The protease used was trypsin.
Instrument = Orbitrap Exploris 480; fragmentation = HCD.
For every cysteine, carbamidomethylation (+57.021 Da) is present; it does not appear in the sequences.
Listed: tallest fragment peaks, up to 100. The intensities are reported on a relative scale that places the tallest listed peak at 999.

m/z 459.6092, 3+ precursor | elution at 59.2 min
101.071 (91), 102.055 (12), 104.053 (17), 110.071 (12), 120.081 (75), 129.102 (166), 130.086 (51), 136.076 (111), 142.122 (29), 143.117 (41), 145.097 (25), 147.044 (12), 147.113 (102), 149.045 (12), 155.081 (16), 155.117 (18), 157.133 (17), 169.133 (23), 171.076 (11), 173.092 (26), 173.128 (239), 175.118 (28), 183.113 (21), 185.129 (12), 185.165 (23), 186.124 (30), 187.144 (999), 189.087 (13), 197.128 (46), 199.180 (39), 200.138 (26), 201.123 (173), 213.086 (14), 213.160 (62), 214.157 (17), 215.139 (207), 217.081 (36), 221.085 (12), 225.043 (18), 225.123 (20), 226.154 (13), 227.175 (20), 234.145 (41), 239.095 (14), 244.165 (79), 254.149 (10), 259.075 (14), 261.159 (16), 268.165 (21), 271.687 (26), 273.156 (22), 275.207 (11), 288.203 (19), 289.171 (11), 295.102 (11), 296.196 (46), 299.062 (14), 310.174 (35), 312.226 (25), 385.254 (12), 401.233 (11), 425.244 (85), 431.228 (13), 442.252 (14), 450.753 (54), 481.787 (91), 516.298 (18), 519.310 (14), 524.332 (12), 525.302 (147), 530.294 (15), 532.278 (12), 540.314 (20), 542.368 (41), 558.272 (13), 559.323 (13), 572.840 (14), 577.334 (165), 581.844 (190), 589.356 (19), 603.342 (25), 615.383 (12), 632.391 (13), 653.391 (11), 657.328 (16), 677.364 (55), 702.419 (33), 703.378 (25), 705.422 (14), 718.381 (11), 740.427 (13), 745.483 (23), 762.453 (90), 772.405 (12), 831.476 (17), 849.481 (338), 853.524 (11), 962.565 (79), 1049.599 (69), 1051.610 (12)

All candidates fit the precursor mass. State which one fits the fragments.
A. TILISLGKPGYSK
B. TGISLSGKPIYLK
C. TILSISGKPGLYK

C = TILSISGKPGLYK. Matching b and y ions: 8 for A, 2 for B and 14 for C.

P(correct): 99%
Peak identities: 147.113: y1, 310.174: y2, 577.334: y5, 289.171: y5++, 705.422: y6, 762.453: y7, 849.481: y8, 425.244: y8++, 962.565: y9, 481.787: y9++, 1049.599: y10, 525.302: y10++, 581.844: y11++, 215.139: b2, 129.102: y1-H2O, 130.086: y1-NH3, 831.476: y8-H2O, 516.298: y10-H2O++, 572.840: y11-H2O++, 197.128: b2-H2O, 187.144: a2, 155.081: int PG, 173.128: int LS-CO, 183.113: int LS-H2O, 186.124: int GK, 199.180: int IL-CO, 201.123: int LS, 226.154: int KP, 227.175: int IL, 268.165: int PGL, 273.156: int SGK, 431.228: int PGLY, 136.076: immonium Y